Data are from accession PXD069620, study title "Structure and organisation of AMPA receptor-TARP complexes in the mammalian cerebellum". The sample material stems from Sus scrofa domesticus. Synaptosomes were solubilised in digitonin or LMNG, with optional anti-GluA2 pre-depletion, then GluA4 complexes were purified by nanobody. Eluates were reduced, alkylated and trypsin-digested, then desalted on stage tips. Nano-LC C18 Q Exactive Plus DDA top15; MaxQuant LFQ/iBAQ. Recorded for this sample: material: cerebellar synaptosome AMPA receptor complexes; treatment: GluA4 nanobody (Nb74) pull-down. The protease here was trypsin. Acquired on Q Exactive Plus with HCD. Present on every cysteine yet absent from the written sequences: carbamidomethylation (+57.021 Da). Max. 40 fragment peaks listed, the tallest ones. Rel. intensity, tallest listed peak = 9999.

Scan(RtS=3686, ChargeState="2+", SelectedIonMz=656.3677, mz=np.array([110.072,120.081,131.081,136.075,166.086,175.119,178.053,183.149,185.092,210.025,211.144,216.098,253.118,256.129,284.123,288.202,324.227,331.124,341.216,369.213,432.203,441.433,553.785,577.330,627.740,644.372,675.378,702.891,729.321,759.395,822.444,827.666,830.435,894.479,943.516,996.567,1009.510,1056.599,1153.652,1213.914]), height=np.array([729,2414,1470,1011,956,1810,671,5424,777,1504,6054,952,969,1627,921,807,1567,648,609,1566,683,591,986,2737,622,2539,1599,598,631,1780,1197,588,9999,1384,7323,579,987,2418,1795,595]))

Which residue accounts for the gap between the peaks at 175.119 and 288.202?
The spacing of 113.083 matches leucine or isoleucine (L/I), whose residue mass is 113.084.

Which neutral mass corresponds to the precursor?
Neutral mass: 1310.721 Da; formula: (m/z − 1.00728) × 2.

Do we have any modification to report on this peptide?
The answer is no.

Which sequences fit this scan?
SAPLIADQEVLR (prob. 99%)

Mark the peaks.
131.081 (a2+); 175.119 (y1+); 183.149 (internal-PL-CO); 211.144 (internal-PL); 256.129 (b3+); 288.202 (y2+); 324.227 (internal-PLI); 341.216 (a4+); 369.213 (b4+); 577.330 (y10++); 644.372 (y5+); 759.395 (y6+); 830.435 (y7+); 943.516 (y8+); 1056.599 (y9+); 1153.652 (y10+)

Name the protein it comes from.
Neutral cholesterol ester hydrolase 1 (A0A8D1XYH7), residues 324 to 335; the same sequence is also encoded elsewhere (other genes: 12).